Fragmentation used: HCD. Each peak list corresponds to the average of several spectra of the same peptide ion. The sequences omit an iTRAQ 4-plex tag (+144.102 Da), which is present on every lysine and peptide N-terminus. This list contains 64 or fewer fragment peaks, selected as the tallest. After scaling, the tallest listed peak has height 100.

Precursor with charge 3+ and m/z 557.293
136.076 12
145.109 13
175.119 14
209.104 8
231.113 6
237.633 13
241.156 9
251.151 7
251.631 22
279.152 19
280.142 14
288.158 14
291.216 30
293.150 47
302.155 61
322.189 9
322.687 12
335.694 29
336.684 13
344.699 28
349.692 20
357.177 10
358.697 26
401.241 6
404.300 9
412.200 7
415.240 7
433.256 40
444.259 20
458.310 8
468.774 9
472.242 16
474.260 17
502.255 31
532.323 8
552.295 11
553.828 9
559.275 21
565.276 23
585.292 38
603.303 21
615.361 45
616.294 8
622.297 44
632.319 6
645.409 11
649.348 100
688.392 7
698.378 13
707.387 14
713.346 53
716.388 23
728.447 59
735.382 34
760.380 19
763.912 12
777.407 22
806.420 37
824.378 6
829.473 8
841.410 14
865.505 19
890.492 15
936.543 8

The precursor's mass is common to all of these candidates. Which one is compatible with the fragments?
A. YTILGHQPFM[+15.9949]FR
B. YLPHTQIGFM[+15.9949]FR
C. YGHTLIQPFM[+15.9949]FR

C. Ion types: b and y; matched: 8 for A, 3 for B and 14 for C.

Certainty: high
Peak assignments: imm(Y) (136.076), intact tag (145.109), y1+ (175.119), b3++ (251.631), b4-H2O++ (293.150), b4++ (302.155), y2+ (322.189), b5-H2O++ (349.692), y5++ (357.177), b5++ (358.697), b6++ (415.240), a3+ (474.260), b3+ (502.255), y4-CH4SO+ (552.295), b4-H2O+ (585.292), b4+ (603.303), y4+ (616.294), y5-CH4SO+ (649.348), a5+ (688.392), b5-H2O+ (698.378), y5+ (713.346), b5+ (716.388), y6-CH4SO+ (777.407), y6-NH3+ (824.378), b6+ (829.473), y6+ (841.410), y7-CH4SO+ (890.492)